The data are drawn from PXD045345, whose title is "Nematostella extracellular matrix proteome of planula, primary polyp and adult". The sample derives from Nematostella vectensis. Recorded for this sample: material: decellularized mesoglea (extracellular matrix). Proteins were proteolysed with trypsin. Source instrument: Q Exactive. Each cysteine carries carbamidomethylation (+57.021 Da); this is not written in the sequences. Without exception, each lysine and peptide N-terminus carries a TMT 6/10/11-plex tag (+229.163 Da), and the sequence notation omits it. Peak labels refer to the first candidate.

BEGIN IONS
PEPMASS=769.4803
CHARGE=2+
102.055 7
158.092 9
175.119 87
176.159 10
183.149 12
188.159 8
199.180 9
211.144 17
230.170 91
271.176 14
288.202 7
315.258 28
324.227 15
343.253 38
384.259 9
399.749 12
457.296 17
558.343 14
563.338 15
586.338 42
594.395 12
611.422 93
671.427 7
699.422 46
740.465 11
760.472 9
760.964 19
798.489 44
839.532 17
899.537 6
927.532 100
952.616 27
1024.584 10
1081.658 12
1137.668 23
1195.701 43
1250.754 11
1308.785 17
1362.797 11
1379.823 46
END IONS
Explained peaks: 175.119 y(1), 288.202 y(2), 611.422 y(5), 740.465 y(6), 839.532 y(7), 952.616 y(8), 1081.658 y(9), 1195.701 y(10), 343.253 b(1), 457.296 b(2), 586.338 b(3), 699.422 b(4), 798.489 b(5), 927.532 b(6), 1024.584 b(7), 1137.668 b(8), 1250.754 b(9), 158.092 y(1)-NH3, 271.176 y(2)-NH3, 384.259 y(3)-NH3, 594.395 y(5)-NH3, 315.258 a(1), 558.343 a(3), 671.427 a(4), 899.537 a(6), 760.472 precursor-H2O^2+, 760.964 precursor-NH3^2+, 183.149 PL-CO internal, 211.144 PL internal, 324.227 PLL internal, 102.055 Imm-E, 230.170 whole tag
ID: LNELVEPLLIR
Confidence: very strong
Modified residues: only the fixed ones
Chemical formula: C68[13C]4H125N16[15N]O19
Theoretical neutral mass: 1536.9442 Da
Precursor error: +1.2 ppm
Explained intensity: 87%
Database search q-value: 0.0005
Neutral mass: 1536.946 Da
Stretches of unproven order: none